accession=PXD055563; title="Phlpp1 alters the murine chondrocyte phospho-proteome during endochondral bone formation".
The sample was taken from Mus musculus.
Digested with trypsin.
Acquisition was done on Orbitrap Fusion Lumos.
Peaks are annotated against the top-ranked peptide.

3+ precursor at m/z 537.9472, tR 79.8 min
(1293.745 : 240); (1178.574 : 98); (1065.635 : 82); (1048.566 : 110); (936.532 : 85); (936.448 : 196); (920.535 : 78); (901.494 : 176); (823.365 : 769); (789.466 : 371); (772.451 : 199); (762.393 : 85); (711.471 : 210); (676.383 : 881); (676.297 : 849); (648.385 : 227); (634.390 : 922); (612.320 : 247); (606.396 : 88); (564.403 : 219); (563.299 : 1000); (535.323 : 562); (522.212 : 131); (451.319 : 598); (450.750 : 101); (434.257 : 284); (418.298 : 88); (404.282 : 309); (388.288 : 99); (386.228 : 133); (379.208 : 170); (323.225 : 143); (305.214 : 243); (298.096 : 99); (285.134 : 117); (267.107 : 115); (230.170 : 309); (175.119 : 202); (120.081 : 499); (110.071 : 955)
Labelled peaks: 175.119 is y1 +R; 379.208 is y3 +GF; 676.297 is y5 +HC[Carbamidomethyl]; 823.365 is y6 +F; 936.448 is y7 +I; 1178.574 is y9 +EL; 434.257 is b1 +[TMTpro]-E; 563.299 is b2 +E; 676.383 is b3 +L; 789.466 is b4 +I; 936.532 is b5 +F; 522.212 is y4-NH3; 648.385 is a3; 285.134 is internal FH; 298.096 is internal HC[Carbamidomethyl]; 110.071 is imm. H; 120.081 is imm. F; 305.214 is whole tag
Best match: [TMTpro]-EELIFHC[Carbamidomethyl]GFR (prob. 0.99)
Modifications: a TMTpro tag on the N-terminus and carbamidomethylation on C7
Molecular formula: C67[13C]7H111N17[15N]2O19S
Calculated monoisotopic mass: 1610.8200 Da
Error: -0.1 ppm
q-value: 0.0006
Source protein: Pre-rRNA-processing protein TSR1 homolog (Tsr1, Q5SWD9)
Protein positions: 611-620
Residues whose order the peaks leave open: H6-C7, G8-F9